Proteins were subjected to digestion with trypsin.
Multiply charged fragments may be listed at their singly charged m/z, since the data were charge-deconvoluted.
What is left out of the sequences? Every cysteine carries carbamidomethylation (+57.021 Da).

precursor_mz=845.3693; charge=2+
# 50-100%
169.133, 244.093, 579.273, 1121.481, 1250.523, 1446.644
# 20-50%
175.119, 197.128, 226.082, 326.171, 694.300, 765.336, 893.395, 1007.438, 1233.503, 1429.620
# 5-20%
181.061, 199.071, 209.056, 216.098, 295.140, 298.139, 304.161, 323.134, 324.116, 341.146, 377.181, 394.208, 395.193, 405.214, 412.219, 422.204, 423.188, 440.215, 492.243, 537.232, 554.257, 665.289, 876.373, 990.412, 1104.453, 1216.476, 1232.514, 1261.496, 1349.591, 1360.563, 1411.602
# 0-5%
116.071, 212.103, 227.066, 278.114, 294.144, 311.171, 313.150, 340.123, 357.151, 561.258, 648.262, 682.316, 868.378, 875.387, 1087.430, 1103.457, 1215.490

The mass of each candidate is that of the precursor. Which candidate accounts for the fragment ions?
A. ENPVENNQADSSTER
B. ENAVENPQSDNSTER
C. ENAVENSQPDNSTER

The answer is ENPVENNQADSSTER, option A. The number of matched b and y ions is 15 for A, 6 for B and 6 for C.

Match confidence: 0.99
Explained peaks: PV-CO internal = 169.133, y1 = 175.119, PV internal = 197.128, NP internal = 212.103, a2 = 216.098, b2-H2O = 226.082, b2-NH3 = 227.066, b2 = 244.093, y2 = 304.161, NPV internal = 311.171, a3 = 313.150, b3-H2O = 323.134, b3-NH3 = 324.116, PVE internal = 326.171, b3 = 341.146, NNQ internal = 357.151, a4 = 412.219, b4-H2O = 422.204, b4-NH3 = 423.188, b4 = 440.215, y4 = 492.243, PVENN internal = 554.257, y5-H2O = 561.258, y5 = 579.273, b6-H2O = 665.289, PVENNQ internal = 682.316, y6 = 694.300, y7 = 765.336, y8-H2O = 875.387, y8-NH3 = 876.373, y8 = 893.395, y9-NH3 = 990.412, y9 = 1007.438, y10-NH3 = 1104.453, y10 = 1121.481, y11-H2O = 1232.514, y11-NH3 = 1233.503, y11 = 1250.523, y12 = 1349.591, y13-NH3 = 1429.620, y13 = 1446.644